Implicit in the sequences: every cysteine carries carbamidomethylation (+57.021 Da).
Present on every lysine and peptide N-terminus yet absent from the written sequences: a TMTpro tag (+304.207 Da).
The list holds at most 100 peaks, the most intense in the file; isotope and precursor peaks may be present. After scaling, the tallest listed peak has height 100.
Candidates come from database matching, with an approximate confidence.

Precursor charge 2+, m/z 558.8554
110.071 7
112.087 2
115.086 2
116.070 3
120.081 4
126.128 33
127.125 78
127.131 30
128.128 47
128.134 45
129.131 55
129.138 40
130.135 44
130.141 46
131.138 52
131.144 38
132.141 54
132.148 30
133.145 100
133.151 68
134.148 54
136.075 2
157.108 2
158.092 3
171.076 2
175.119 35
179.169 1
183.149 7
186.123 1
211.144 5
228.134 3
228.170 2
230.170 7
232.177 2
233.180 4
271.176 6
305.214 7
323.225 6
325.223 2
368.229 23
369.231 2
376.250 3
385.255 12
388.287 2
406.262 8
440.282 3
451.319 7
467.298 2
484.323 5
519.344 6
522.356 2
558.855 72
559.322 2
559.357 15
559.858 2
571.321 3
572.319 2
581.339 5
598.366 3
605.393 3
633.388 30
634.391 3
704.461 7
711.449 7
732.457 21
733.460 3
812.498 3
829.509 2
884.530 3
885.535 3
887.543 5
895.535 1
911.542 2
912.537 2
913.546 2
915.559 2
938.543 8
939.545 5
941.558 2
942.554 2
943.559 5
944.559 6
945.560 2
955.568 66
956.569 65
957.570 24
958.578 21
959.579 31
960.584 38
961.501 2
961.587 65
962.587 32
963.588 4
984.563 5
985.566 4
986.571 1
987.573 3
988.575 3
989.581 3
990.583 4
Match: TINVPLR
Match confidence: 99%
Runners-up: none found
PTMs: only the fixed ones
Chemical formula: C44[13C]7H90N12[15N]2O13
Calculated monoisotopic mass: 1115.6987 Da
Matched intensity: 68%
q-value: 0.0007
Protein: Complement C1q subcomponent subunit B (C1QB, P02746)
Location: 129-135
What each peak is: 112.09 = imm R-NH3, 126.13 = tag reporter, 127.13 = tag reporter, 127.13 = tag reporter, 128.13 = tag reporter, 128.13 = tag reporter, 129.13 = tag reporter, 129.14 = tag reporter, 130.14 = tag reporter, 130.14 = tag reporter, 131.14 = tag reporter, 131.14 = tag reporter, 132.14 = tag reporter, 132.15 = tag reporter, 133.15 = tag reporter, 133.15 = tag reporter, 134.15 = tag reporter, 157.11 = y1-H2O, 158.09 = y1-NH3, 175.12 = y1, 271.18 = y2-NH3, 305.21 = intact tag, 368.23 = y3-NH3, 369.23 = y3-NH3 13C, 385.26 = y3, 406.26 = b1, 467.30 = y4-NH3, 484.32 = y4, 519.34 = b2, 558.86 = precursor++, 559.36 = precursor++ 13C, 559.86 = precursor++ 13C2, 581.34 = y5-NH3, 598.37 = y5, 605.39 = a3, 633.39 = b3, 634.39 = b3 13C, 704.46 = a4, 711.45 = y6, 732.46 = b4, 733.46 = b4 13C, 829.51 = b5

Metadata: Origin (species): Homo sapiens. The enzyme used for digestion was trypsin. Data were collected with HCD fragmentation on Orbitrap Exploris 480.